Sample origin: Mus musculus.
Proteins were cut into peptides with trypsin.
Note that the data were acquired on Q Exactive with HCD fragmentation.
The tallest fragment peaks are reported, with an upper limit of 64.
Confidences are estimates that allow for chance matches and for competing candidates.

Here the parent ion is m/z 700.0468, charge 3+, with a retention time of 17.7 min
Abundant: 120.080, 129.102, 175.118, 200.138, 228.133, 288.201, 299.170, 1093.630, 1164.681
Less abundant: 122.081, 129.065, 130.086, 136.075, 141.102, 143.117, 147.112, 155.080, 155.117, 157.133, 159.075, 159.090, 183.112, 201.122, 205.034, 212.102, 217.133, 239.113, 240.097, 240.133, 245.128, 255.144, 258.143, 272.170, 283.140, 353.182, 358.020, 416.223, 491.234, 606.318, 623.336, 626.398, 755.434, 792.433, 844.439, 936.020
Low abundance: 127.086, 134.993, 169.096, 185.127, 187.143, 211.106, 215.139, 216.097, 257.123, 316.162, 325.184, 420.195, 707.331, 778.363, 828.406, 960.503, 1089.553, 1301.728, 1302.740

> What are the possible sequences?
NLALCPANHAPLQEAAVIPR (almost certain, 99%)

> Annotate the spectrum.
175.12 y1
272.17 y2
626.40 y6
755.43 y7
1093.63 y10
1164.68 y11
1301.73 y12
792.43 y15²⁺
228.13 b2
299.17 b3
255.14 y2-NH3
211.11 b2-NH3
200.14 a2
283.14 internal PAN
420.20 internal PANH
491.23 internal PANHA
1302.74 y12 isotope

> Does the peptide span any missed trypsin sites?
Zero.

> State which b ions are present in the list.
b2 and b3.

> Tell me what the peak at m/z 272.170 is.
m/z: 272.170 | Ion: y2 | Description: the last 2 residues (PR), charge 1+